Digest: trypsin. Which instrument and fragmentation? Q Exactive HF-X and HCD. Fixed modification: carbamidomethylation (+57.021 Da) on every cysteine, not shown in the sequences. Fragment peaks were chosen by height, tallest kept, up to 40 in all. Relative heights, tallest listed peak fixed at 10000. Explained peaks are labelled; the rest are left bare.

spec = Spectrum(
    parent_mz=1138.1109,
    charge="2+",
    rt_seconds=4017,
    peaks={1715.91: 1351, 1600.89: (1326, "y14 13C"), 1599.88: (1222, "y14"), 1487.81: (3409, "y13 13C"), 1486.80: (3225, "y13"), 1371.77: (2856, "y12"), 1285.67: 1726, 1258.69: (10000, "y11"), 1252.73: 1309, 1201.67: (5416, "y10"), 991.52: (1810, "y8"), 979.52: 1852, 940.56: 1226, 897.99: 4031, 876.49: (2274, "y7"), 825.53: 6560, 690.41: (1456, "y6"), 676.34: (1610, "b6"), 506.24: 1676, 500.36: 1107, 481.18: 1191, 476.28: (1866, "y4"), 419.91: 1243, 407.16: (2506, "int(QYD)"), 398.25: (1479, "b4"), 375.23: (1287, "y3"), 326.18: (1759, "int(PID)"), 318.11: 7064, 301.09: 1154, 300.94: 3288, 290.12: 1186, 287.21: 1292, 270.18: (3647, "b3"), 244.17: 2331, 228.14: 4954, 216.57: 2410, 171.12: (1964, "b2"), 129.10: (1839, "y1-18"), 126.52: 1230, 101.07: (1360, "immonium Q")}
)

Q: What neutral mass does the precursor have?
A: 2274.207 Da, found by subtracting 1.00728 from the m/z and multiplying the difference by 2.

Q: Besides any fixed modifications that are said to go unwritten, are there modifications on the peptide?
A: Negative.

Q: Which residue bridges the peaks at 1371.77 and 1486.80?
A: Gap of 115.03 observed, consistent with residue mass 115.03 for aspartate (D).

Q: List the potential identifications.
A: GLVQYDIDLGPIDWTLTEVK
Posterior probability: 0.99
Other possibilities: nothing close